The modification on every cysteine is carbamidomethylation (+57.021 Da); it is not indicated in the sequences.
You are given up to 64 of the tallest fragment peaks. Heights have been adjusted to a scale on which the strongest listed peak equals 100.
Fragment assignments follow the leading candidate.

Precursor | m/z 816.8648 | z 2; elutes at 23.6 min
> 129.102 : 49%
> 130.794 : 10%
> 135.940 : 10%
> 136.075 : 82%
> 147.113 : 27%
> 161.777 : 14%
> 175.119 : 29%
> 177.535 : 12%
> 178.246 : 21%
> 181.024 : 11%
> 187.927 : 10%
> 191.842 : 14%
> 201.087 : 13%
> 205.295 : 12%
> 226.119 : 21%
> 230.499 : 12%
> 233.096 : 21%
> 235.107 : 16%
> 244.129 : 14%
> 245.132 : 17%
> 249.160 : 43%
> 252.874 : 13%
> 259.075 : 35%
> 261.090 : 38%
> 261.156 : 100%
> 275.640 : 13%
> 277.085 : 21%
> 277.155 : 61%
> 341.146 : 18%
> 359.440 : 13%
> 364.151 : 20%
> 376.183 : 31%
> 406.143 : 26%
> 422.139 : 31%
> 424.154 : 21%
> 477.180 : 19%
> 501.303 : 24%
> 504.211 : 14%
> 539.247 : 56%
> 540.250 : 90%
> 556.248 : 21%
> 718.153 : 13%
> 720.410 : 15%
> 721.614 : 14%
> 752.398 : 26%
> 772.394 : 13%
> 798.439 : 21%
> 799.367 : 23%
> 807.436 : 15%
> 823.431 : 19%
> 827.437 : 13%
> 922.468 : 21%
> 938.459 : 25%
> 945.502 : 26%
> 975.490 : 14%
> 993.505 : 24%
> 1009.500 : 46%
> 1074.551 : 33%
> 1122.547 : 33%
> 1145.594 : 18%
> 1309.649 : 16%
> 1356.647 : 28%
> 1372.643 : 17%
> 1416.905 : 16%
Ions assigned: 147.113 [y1], 752.398 [y7], 823.431 [y8], 938.459 [y9], 1009.500 [y10], 1372.643 [y13], 261.090 [b2], 424.154 [b3], 129.102 [y1-H2O], 945.502 [y10-CH4SO], 406.143 [b3-H2O], 477.180 [b4-H2O], 233.096 [a2], 226.119 [int. AAT-H2O], 244.129 [int. AAT], 364.151 [int. YAE], 136.075 [imm. Y]
Putative peptide: EMYAEADAATM[Oxidation]SAKK (secure)
Mods: oxidation on M11 | Matched intensity: 31% | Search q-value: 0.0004 | Neutral mass: 1631.715 Da | Order taken from the database: E1-M2, A4-E5, A9-K14

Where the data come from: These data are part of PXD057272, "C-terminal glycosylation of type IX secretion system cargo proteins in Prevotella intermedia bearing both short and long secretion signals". Sampled organism(s): Prevotella intermedia ATCC 25611 = DSM 20706. Sample details: strain: ATCC 25611; medium: brain-heart infusion and tryptic soy broth with hemin, vitamin K and cysteine; time: 24 h growth. Digestion protease: trypsin. Tandem mass spectra were obtained on Orbitrap Fusion Lumos.